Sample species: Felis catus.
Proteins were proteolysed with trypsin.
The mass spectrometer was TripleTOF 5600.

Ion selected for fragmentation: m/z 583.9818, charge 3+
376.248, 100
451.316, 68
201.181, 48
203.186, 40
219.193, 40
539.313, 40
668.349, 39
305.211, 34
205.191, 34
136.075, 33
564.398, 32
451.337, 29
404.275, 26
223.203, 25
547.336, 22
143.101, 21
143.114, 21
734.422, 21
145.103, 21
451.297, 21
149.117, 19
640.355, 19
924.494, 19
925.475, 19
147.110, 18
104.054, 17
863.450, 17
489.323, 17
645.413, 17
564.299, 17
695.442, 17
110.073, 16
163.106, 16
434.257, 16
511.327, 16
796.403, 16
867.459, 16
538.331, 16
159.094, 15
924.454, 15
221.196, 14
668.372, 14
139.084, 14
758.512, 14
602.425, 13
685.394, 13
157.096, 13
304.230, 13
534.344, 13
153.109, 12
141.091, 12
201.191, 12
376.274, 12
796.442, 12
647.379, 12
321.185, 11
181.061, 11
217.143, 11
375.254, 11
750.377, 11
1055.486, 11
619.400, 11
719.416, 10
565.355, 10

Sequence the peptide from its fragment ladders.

Charge 3+ and m/z 583.9818 put the neutral mass of the precursor at 1748.924 Da.

The y-ion series, read from the C-terminus, with a start of 19.018 (water plus a proton):
y1 451.316: +432.298 = K(+304.21)
y2 564.398: +113.082 = L/I
y3 695.442: +131.044 = M
Step from the final y ion to the whole peptide (MH+): 1054.49 = an unresolved gap

b-ion ladder, read starting at the N-terminus, from a single proton (1.007):
b1 376.248: +375.241 = A with the terminal +304.21
b2 539.313: +163.065 = Y
b3 668.349: +129.036 = E
b4 796.403: +128.054 = Q
b5 867.459: +71.056 = A

From b 867.459, y 695.442 and the neutral mass: 188.04 = an unresolved gap

Reading, N- to C-terminus: (+304.21)-AYEQA{188.04}MLK(+304.21) (unresolved stretches are given as masses). L = Leu or Ile.

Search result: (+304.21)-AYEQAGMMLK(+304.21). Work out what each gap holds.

Gap 188.04 -> GM (188.062)
The peptide's calculated mass is 1748.941 Da.

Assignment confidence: 99%
What each peak is:
451.316,y1
564.398,y2
695.442,y3
376.248,b1
539.313,b2
668.349,b3
796.403,b4
867.459,b5
511.327,a2
640.355,a3
104.054,immonium M
136.075,immonium Y
305.211,tag ion